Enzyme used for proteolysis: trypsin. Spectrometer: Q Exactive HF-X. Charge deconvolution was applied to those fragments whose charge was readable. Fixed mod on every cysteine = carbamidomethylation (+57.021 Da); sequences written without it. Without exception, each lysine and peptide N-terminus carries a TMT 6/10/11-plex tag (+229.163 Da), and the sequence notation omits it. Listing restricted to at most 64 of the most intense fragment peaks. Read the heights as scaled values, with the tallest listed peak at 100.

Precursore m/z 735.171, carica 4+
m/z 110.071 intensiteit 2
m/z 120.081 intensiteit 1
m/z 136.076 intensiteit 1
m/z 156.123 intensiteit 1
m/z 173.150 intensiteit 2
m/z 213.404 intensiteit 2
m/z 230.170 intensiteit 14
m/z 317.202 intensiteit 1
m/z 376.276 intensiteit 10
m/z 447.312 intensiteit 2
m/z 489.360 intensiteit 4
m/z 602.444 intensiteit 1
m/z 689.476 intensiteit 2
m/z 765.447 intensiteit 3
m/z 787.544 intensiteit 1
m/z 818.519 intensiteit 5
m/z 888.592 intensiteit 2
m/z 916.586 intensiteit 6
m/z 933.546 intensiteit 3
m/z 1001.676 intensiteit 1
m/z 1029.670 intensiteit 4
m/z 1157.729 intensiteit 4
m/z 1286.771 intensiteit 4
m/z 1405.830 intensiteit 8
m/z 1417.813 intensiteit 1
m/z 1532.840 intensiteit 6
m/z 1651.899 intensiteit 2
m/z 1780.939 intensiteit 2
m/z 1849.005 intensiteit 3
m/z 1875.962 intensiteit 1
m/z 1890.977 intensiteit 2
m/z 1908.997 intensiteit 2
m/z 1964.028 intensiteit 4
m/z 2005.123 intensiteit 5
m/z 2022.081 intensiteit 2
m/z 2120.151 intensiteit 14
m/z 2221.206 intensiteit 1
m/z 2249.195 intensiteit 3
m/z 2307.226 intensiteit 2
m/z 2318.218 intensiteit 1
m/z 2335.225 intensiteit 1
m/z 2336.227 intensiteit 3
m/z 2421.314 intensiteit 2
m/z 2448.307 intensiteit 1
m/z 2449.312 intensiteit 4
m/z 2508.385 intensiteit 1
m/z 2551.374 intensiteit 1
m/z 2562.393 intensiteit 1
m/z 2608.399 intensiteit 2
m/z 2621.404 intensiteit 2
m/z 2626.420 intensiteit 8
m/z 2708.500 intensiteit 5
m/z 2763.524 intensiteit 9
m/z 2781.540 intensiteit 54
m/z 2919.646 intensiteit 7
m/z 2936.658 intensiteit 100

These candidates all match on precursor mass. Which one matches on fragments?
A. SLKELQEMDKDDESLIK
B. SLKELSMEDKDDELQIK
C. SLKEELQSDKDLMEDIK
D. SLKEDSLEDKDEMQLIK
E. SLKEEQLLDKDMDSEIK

Chosen: A (SLKELQEMDKDDESLIK). b and y ions with a match: 26 for A, 11 for B, 11 for C, 11 for D and 11 for E.

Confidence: 99%
Matched peaks: whole tag at 230.17; b1+ at 317.20; y1+ at 376.28; y2+ at 489.36; y3+ at 602.44; y4+ at 689.48; b3+ at 787.54; y5+ at 818.52; a4+ at 888.59; b4+ at 916.59; y6+ at 933.55; a5+ at 1001.68; b5+ at 1029.67; b6+ at 1157.73; b7+ at 1286.77; y8+ at 1405.83; b8+ at 1417.81; b9+ at 1532.84; y10+ at 1651.90; y11+ at 1780.94; y12-H2O+ at 1890.98; y12+ at 1909.00; b11+ at 2005.12; y13+ at 2022.08; b12+ at 2120.15; a13+ at 2221.21; b13+ at 2249.20; b14-H2O+ at 2318.22; b14+ at 2336.23; a15+ at 2421.31; b15+ at 2449.31; y15+ at 2508.39; b16+ at 2562.39